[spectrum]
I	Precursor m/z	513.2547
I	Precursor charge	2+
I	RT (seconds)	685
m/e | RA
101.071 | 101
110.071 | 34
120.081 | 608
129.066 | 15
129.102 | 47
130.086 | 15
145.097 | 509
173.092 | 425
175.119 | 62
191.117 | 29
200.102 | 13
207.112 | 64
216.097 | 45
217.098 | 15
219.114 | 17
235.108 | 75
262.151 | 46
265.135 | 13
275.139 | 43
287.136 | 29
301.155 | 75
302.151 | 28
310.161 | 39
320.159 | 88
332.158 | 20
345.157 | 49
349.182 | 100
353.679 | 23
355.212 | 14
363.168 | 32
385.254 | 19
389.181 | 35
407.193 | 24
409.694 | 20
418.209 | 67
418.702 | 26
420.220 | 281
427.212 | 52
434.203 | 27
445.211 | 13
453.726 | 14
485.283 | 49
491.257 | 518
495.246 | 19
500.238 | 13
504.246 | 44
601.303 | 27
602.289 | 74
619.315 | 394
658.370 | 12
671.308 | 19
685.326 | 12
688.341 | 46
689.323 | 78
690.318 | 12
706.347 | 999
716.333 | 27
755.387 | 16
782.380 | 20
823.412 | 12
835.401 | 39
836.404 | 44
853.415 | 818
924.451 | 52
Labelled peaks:
imm(Q)	101.071
imm(F)	120.081
a2	145.097
b2	173.092
y1	175.119
internal AF-CO	191.117
internal QA	200.102
internal FS-CO	207.112
internal SQ	216.097
internal FS-H2O	217.098
internal AF	219.114
internal FS	235.108
y2	262.151
internal SQA	287.136
y6-H2O 2+	301.155
b3-H2O	302.151
y6 2+	310.161
b3	320.159
y3-NH3	332.158
internal FSQ-H2O	345.157
y3	349.182
y7 2+	353.679
internal FSQ	363.168
b4-H2O	389.181
b4	407.193
y8-H2O 2+	418.209
y8-NH3 2+	418.702
y4	420.220
y8 2+	427.212
internal AFSQ	434.203
y9-H2O 2+	453.726
y5	491.257
parent-H2O 2+	504.246
y6-H2O	601.303
y6-NH3	602.289
y6	619.315
y7-H2O	688.341
y7-NH3	689.323
y7	706.347
y8-H2O	835.401
y8	853.415
y9	924.451
Rank 1: TAFSQAASSR
Estimated confidence: high, 99%
Runners-up: n/a
PTMs: none; Chemical formula: C42H68N14O16; Intensity explained: 93%; Backbone bonds with an ion: 9 of 9; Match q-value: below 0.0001; Protein: 2,3-bisphosphoglycerate-independent phosphoglycerate mutase (gpmI, B2UMU5); Location: 106-115; Protein's organism: Akkermansia muciniphila; Residues whose order the peaks leave open: none

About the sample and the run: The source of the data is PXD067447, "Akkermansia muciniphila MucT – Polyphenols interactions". Sample from Akkermansia muciniphila ATCC BAA-835. Sample conditions: strain: MucT (ATCC BAA-835); material: cells; medium: basal medium; treatment: vehicle control; time: 21 h. Cleaved with trypsin. The fragmentation method was HCD, and the measurements were made on Orbitrap Exploris 480.